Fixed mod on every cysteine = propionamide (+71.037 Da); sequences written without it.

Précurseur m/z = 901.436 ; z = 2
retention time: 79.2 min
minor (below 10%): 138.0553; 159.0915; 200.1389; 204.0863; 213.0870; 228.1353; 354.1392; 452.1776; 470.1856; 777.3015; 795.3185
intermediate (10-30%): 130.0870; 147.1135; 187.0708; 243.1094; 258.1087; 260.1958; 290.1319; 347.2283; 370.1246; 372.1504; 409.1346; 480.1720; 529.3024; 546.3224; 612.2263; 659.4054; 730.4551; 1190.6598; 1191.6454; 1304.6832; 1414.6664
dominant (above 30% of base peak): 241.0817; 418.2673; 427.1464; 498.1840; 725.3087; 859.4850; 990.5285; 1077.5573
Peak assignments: [(147.1135, "y1 +K"), (260.1958, "y2 +L"), (347.2283, "y3 +S"), (418.2673, "y4 +A"), (546.3224, "y5 +Q"), (659.4054, "y6 +L"), (730.4551, "y7 +A"), (859.4850, "y8 +E"), (990.5285, "y9 +M"), (1077.5573, "y10 +S"), (1190.6598, "y11 +L"), (1304.6832, "y12 +N"), (241.0817, "b2 +[Gln->pyro-Glu]-QE"), (370.1246, "b3 +E"), (427.1464, "b4 +G"), (498.1840, "b5 +A"), (612.2263, "b6 +N"), (725.3087, "b7 +L"), (130.0870, "y1-NH3"), (529.3024, "y5-NH3"), (409.1346, "b4-H2O"), (480.1720, "b5-H2O"), (795.3185, "b8-NH3"), (213.0870, "a2"), (470.1856, "a5"), (187.0708, "int(EG)"), (200.1389, "int(NL-CO)"), (228.1353, "int(NL)"), (243.1094, "int(GAN)"), (258.1087, "int(EGA)"), (372.1504, "int(EGAN)")]
Best hit: [Gln->pyro-Glu]-QEEGANLSMEALQASLK
Posterior probability: 0.99
Matched intensity: 90%; Bond coverage: 15 of 16; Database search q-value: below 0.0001; Protein's organism: Bos taurus; Neutral mass: 1800.857 Da; Residues the ladder does not order: Q1-E2

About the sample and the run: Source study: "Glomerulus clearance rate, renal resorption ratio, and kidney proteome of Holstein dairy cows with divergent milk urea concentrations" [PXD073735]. Taxon: Bos taurus. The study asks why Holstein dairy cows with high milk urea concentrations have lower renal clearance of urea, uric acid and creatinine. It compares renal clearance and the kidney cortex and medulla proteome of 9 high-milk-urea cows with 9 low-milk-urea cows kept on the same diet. Conditions of this sample: strain: German Holstein; material: kidney cortex and medulla; medium: total mixed ration, 15% crude protein. The proteins had been digested by trypsin. Run on Q Exactive HF.